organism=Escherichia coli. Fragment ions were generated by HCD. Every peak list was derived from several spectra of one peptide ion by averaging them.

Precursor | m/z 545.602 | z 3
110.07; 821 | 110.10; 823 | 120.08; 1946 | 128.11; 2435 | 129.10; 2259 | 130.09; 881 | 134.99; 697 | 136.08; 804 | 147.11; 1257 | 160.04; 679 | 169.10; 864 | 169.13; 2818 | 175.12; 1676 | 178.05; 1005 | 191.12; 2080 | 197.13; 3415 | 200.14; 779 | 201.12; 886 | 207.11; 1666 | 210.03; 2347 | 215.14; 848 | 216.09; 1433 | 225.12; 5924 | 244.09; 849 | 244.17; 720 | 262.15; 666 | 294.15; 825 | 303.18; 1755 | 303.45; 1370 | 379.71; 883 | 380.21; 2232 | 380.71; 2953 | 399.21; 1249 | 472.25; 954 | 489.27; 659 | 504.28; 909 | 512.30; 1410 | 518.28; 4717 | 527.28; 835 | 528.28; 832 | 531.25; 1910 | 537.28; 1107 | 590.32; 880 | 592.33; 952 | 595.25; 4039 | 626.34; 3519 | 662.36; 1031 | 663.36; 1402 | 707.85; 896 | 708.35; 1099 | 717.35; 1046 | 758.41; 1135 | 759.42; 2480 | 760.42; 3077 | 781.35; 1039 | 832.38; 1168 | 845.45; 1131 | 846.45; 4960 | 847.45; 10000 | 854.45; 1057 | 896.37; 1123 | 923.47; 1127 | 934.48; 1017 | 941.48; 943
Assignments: 399.21 (b3) | 512.30 (b4) | 531.25 (y5-CH4SO) | 595.25 (y5) | 626.34 (b5) | 717.35 (y7-CH4SO) | 781.35 (y7) | 832.38 (y8-CH4SO) | 854.45 (b7) | 896.37 (y8) | 923.47 (b8-H2O) | 941.48 (b8)
Best match: RQNLNIDSVSEM(ox)RG
ID confidence: fairly confident
Other possibilities: n/a
Modified residues: oxidation on M12; Elemental formula: C64H111N23O25S; Order not fixed by the main ion series: R1-N3, S10-G14